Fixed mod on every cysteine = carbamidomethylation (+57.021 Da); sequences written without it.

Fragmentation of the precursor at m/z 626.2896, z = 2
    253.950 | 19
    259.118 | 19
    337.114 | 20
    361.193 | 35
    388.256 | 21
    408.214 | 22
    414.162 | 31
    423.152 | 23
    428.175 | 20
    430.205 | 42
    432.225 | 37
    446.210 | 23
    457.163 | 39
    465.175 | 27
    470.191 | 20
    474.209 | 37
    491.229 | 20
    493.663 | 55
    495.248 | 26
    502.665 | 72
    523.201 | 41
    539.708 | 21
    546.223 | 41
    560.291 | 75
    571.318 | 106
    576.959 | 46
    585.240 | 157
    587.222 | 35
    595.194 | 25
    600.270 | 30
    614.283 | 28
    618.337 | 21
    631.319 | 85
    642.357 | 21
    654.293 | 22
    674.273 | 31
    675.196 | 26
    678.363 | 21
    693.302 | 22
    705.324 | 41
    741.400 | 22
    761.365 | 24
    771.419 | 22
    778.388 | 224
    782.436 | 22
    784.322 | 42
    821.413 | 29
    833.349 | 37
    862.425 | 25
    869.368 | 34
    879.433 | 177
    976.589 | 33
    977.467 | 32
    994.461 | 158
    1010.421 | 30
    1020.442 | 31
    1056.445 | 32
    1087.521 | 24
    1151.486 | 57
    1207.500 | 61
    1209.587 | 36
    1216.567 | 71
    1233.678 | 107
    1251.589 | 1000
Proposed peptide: EQDTFAQAADR
Certainty: very strong
Elemental formula: C51H78N16O21 | Bond coverage: 5 of 10 | Observed mass: 1250.565 Da | Residues whose order the peaks leave open: E1-Q2, A6-Q7, A8-R11
Identified fragments:
    253.950 | 19 "?"
    259.118 | 19 "?"
    337.114 | 20 "?"
    361.193 | 35 "?"
    388.256 | 21 "?"
    408.214 | 22 "?"
    414.162 | 31 "?"
    423.152 | 23 "?"
    428.175 | 20 "?"
    430.205 | 42 "?"
    432.225 | 37 "y(4)+"
    446.210 | 23 "?"
    457.163 | 39 "b(4)-NH3+"
    465.175 | 27 "?"
    470.191 | 20 "?"
    474.209 | 37 "?"
    491.229 | 20 "?"
    493.663 | 55 "?"
    495.248 | 26 "?"
    502.665 | 72 "?"
    523.201 | 41 "?"
    539.708 | 21 "?"
    546.223 | 41 "?"
    560.291 | 75 "?"
    571.318 | 106 "?"
    576.959 | 46 "?"
    585.240 | 157 "?"
    587.222 | 35 "?"
    595.194 | 25 "?"
    600.270 | 30 "?"
    614.283 | 28 "y(6)-NH3+"
    618.337 | 21 "?"
    631.319 | 85 "y(6)+"
    642.357 | 21 "?"
    654.293 | 22 "?"
    674.273 | 31 "b(6)-H2O+"
    675.196 | 26 "?"
    678.363 | 21 "?"
    693.302 | 22 "?"
    705.324 | 41 "?"
    741.400 | 22 "?"
    761.365 | 24 "y(7)-NH3+"
    771.419 | 22 "?"
    778.388 | 224 "y(7)+"
    782.436 | 22 "?"
    784.322 | 42 "?"
    821.413 | 29 "?"
    833.349 | 37 "?"
    862.425 | 25 "?"
    869.368 | 34 "?"
    879.433 | 177 "y(8)+"
    976.589 | 33 "?"
    977.467 | 32 "?"
    994.461 | 158 "y(9)+"
    1010.421 | 30 "?"
    1020.442 | 31 "?"
    1056.445 | 32 "?"
    1087.521 | 24 "?"
    1151.486 | 57 "?"
    1207.500 | 61 "?"
    1209.587 | 36 "?"
    1216.567 | 71 "?"
    1233.678 | 107 "?"
    1251.589 | 1000 "?"

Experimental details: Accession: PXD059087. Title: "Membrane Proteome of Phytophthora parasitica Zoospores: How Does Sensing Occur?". The sample was obtained from Phytophthora nicotianae. The sample: material: zoospore flagella membrane fraction; time: zoospore stage; medium: V8 liquid medium, then 2% water agar for 7 days, zoospores released in water; extract: membrane-enriched (Mem-PER), SDS-PAGE gel band in-gel tryptic digest. The protein sample was treated with trypsin for digestion. Spectrometer: timsTOF Pro.